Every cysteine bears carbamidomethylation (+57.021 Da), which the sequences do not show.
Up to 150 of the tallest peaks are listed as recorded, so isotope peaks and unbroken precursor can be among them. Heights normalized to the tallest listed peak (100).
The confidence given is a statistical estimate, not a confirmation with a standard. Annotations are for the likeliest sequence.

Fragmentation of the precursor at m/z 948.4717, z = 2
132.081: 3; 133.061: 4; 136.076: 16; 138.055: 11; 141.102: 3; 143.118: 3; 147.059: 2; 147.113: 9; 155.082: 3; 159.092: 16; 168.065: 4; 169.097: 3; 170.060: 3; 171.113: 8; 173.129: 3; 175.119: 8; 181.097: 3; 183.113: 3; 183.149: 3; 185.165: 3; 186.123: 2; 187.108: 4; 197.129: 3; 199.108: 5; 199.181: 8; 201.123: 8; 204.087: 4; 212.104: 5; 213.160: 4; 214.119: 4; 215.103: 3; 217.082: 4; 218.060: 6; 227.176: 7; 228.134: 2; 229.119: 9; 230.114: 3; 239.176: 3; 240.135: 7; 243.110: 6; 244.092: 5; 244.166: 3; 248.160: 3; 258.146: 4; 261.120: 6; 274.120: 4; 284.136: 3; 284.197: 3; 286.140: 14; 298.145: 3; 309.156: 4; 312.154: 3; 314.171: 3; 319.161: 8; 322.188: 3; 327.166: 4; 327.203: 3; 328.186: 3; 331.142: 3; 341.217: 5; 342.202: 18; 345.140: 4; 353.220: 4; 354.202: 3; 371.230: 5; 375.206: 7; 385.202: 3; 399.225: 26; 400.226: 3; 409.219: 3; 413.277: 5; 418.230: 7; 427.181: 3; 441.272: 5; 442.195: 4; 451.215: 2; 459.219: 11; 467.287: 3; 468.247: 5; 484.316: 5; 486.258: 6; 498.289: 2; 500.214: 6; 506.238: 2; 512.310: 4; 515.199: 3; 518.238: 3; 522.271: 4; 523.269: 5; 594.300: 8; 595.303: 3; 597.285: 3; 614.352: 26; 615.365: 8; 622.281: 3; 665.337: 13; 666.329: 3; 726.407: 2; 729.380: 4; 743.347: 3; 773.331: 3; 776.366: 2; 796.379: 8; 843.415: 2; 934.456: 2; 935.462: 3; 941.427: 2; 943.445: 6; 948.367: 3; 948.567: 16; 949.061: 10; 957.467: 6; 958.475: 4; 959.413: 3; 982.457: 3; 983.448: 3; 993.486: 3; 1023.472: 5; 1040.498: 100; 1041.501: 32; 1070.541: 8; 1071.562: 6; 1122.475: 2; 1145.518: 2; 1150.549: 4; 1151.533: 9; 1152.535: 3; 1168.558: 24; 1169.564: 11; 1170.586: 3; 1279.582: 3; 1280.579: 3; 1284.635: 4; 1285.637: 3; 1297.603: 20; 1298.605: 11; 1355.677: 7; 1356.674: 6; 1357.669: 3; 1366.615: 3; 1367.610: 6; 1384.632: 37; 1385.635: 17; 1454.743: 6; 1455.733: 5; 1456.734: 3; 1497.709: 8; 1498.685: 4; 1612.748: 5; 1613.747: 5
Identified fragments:
  143.118 a2
  171.113 b2
  173.129 LS-CO internal
  175.119 y1
  183.113 LS-H2O internal
  201.123 LS internal
  217.082 SE internal
  229.119 ID internal
  274.120 MAA internal
  284.197 b3
  286.140 GID internal
  322.188 y2
  342.202 IDL internal
  345.140 SEQ internal
  371.230 a4
  399.225 b4
  400.226 b4 isotope
  409.219 y3
  442.195 SEQP internal
  484.316 a5
  506.238 y4-NH3
  512.310 b5
  523.269 y4
  594.300 y5
  595.303 y5 isotope
  665.337 y6
  796.379 y7
  943.445 y8
  1023.472 y9-NH3
  1040.498 y9
  1041.501 y9 isotope
  1150.549 y10-H2O
  1151.533 y10-NH3
  1152.535 y10-NH3 isotope
  1168.558 y10
  1169.564 y10 isotope
  1279.582 y11-H2O
  1280.579 y11-NH3
  1284.635 b12-H2O
  1285.637 b12-H2O isotope
  1297.603 y11
  1298.605 y11 isotope
  1355.677 b13-H2O
  1356.674 b13-H2O isotope
  1357.669 b13-H2O 2nd isotope
  1366.615 y12-H2O
  1367.610 y12-NH3
  1384.632 y12
  1385.635 y12 isotope
  1497.709 y13
  1612.748 y14
  1613.747 y14 isotope
Best hit: LGIDLSEQPFMAANSFR - 0.99
PTMs: none
Chemical formula: C84H130N22O26S
Theoretical neutral mass: 1894.9247 Da
Mass error: +2.2 ppm
Explained intensity: 53%
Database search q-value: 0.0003
Species: Trichuris suis
Residues whose order the peaks leave open: L1-G2

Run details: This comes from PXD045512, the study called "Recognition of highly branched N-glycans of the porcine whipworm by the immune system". The sample was prepared from Trichuris suis. Proteolysis was carried out with trypsin. Instrument for these spectra: Q Exactive.